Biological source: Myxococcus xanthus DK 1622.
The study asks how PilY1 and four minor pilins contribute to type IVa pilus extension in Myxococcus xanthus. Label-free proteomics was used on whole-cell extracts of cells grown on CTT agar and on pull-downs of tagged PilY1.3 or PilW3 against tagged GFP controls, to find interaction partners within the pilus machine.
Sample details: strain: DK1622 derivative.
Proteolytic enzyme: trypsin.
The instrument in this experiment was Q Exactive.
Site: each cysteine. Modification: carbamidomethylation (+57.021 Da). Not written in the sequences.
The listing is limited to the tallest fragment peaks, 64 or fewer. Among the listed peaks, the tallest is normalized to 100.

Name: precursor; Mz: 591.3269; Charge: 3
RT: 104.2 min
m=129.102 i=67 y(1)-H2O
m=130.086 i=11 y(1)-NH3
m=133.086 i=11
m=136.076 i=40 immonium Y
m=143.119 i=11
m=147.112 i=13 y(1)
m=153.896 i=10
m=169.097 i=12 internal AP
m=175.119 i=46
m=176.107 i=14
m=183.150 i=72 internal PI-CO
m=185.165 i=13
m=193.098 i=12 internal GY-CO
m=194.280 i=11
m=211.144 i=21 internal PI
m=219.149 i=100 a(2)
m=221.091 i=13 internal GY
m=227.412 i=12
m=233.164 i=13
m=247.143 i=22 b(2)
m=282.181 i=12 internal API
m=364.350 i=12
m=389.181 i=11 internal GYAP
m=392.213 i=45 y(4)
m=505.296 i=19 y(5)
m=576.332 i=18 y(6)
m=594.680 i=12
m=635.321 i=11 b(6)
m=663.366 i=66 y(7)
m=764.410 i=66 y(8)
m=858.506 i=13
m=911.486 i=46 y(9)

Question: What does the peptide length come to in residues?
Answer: A total of 17 residues.

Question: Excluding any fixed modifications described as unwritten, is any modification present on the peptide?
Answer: No modification to report.

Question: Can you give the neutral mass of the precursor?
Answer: It is 1770.959 Da, since (m/z − 1.00728) × 3 gives that value.

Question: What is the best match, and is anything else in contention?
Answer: FVGYAPILFTSALTGSK
Probability: 99%

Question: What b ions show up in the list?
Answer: b2 and b6.

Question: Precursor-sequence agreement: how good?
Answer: Computed m/z 591.3258, giving +1.8 ppm error.